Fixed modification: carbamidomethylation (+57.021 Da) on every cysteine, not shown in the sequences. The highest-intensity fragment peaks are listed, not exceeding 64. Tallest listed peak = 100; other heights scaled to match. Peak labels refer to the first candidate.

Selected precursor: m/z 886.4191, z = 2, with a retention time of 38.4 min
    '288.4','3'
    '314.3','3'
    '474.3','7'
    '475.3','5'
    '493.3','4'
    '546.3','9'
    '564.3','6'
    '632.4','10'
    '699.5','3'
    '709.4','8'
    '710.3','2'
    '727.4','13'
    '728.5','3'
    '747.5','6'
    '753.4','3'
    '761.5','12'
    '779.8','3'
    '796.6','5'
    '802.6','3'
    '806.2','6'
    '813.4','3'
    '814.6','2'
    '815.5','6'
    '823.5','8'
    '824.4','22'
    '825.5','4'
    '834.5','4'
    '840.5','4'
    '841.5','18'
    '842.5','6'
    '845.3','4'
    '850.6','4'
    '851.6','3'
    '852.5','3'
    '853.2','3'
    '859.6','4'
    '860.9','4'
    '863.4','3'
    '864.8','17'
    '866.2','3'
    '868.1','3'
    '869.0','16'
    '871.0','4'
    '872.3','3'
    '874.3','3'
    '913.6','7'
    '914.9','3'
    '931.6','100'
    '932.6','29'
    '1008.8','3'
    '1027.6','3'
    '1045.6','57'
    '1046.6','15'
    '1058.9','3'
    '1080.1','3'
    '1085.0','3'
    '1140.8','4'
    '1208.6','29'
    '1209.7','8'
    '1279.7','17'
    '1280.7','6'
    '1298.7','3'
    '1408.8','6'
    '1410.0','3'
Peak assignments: 288.4: y2; 474.3: y3; 632.4: y5; 747.5: y6; 834.5: y7; 931.6: y8; 1045.6: y9; 1208.6: y10; 1279.7: y11; 1408.8: y12; 761.5: y13 2+; 493.3: b4; 564.3: b5; 727.4: b6; 841.5: b7; 1298.7: b12; 913.6: y8-H2O; 1027.6: y9-H2O; 546.3: b5-H2O; 709.4: b6-H2O; 823.5: b7-H2O; 824.4: b7-NH3; 699.5: a6; 813.4: a7; 710.3: b6-H2O isotope; 728.5: b6 isotope; 825.5: b7-NH3 isotope; 842.5: b7 isotope; 932.6: y8 isotope; 1046.6: y9 isotope; 1209.7: y10 isotope
Candidate: SYLEAYNPSDGTWLR [very strong, 99%]
Mods: none
Bond coverage: 11 of 14
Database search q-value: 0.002
Species: Homo sapiens
Observed mass: 1770.824 Da
Termini: one end was not made by the enzyme
Order taken from the database: S1-Y2, G11-T12, L14-R15

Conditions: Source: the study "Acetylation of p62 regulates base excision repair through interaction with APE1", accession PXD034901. Sample organism: Homo sapiens. Recorded for this sample: material: cells; genotype: Flag-p62 K264Q (acetylation-mimic) expression; treatment: pull-down bait Flag-p62-K264Q; extract: Flag-M2 affinity purification. The sample was digested using trypsin. Mass spectrometer: LTQ Orbitrap Elite. Fragmentation method: CID. Low-resolution MS/MS; allow 0.5 m/z on fragment masses.